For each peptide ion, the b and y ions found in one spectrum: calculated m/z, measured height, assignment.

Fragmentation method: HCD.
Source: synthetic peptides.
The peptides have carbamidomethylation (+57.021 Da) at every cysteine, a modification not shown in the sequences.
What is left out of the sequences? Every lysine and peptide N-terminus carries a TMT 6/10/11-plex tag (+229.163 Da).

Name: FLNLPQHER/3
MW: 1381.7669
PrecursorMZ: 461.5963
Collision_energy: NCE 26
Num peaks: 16
175.119 8 y1
221.114 4 y3 2+
304.162 5 y2
333.670 51 y5 2+
377.239 13 b1
390.212 4 y6 2+
441.220 19 y3
490.323 20 b2
540.314 1 b7 2+
569.279 19 y4
604.366 100 b3
604.835 2 b8 2+
666.332 89 y5
717.450 31 b4
779.416 2 y6
942.561 2 b6

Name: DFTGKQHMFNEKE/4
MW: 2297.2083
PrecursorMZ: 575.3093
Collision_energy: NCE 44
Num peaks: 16
148.060 6 y1
345.197 37 b1
424.908 6 b7 3+
492.266 16 b2
504.300 85 b5 2+
505.318 28 y2
550.301 1 y9 3+
568.329 100 b6 2+
593.313 6 b3
634.361 9 y3
636.859 12 b7 2+
650.335 4 b4
748.404 15 y4
895.472 11 y5
977.516 2 y12 2+
1026.513 2 y6

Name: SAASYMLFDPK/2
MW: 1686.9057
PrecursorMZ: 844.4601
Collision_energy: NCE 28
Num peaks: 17
317.202 3 b1
376.276 3 y1
388.239 2 b2
459.276 4 b3
473.328 100 y2
546.308 3 b4
588.355 4 y3
709.372 4 b5
735.424 3 y4
840.412 7 b6
848.508 2 y5
953.496 7 b7
979.548 2 y6
1100.565 4 b8
1215.592 58 b9
1229.644 1 y8
1300.681 1 y9

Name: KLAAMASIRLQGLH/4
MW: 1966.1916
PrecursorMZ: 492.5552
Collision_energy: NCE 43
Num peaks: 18
156.077 100 y1
269.161 3 y2
294.218 12 b1 2+
326.182 2 y3
350.760 9 b2 2+
386.278 15 b3 2+
421.797 18 b4 2+
467.632 4 b9 3+
487.317 16 b5 2+
505.327 2 b10 3+
522.836 11 b6 2+
548.013 6 b11 3+
566.352 14 b7 2+
567.020 7 b12 3+
587.428 2 b1
622.894 3 b8 2+
850.026 1 b12 2+
994.579 1 y9

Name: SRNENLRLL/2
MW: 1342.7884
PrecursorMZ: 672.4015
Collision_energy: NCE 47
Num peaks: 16
132.102 24 y1
245.186 30 y2
317.202 61 b1
358.698 60 b4 2+
401.287 31 y3
415.720 100 b5 2+
472.262 27 b6 2+
473.303 34 b2
550.312 39 b7 2+
587.346 24 b3
628.414 57 y5
716.389 40 b4
757.457 25 y6
830.432 54 b5
871.500 28 y7
943.516 73 b6

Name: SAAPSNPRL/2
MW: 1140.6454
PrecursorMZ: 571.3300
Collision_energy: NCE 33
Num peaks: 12
288.203 3 y2
317.202 31 b1
385.256 31 y3
388.239 31 b2
459.276 78 b3
505.783 97 b8 2+
556.329 22 b4
643.361 19 b5
683.383 50 y6
754.421 22 y7
757.404 100 b6
825.458 28 y8

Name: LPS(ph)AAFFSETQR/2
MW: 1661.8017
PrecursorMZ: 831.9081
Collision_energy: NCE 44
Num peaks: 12
175.119 61 y1
303.178 14 y2
343.254 100 b1
404.225 27 y3
440.307 3 b2
533.268 3 y4
620.300 11 y5
749.380 3 b5
767.368 7 y6
914.437 3 y7
985.474 4 y8
1056.511 5 y9

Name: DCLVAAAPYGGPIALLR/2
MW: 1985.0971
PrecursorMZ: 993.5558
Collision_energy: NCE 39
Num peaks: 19
175.119 58 y1
345.197 45 b1
401.287 10 y3
472.324 11 y4
505.228 74 b2
618.312 100 b3
717.380 97 b4
788.417 87 b5
796.504 15 y8
859.455 74 b6
930.492 87 b7
1056.620 96 y10
1127.657 53 y11
1198.694 44 y12
1269.731 70 y13
1304.651 10 b11
1368.800 35 y14
1481.884 12 y15
1641.915 13 y16

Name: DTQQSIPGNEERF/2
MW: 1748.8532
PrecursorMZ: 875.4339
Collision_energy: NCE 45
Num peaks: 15
166.086 6 y1
322.187 31 y2
345.197 100 b1
446.245 44 b2
451.230 28 y3
574.303 61 b3
580.273 4 y4
702.362 61 b4
751.337 6 y6
789.394 50 b5
848.390 31 y7
902.478 8 b6
1048.506 7 y9
1176.564 4 y10
1405.671 5 y12

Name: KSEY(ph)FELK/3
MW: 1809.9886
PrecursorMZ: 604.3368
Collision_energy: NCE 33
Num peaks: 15
294.218 76 b1 2+
337.734 53 b2 2+
376.276 82 y1
402.255 100 b3 2+
489.360 69 y2
523.770 69 b4 2+
587.428 13 b1
597.304 48 b5 2+
618.402 39 y3
661.825 94 b6 2+
718.367 35 b7 2+
765.471 26 y4
1008.500 17 y5
1137.543 3 y6
1224.575 17 y7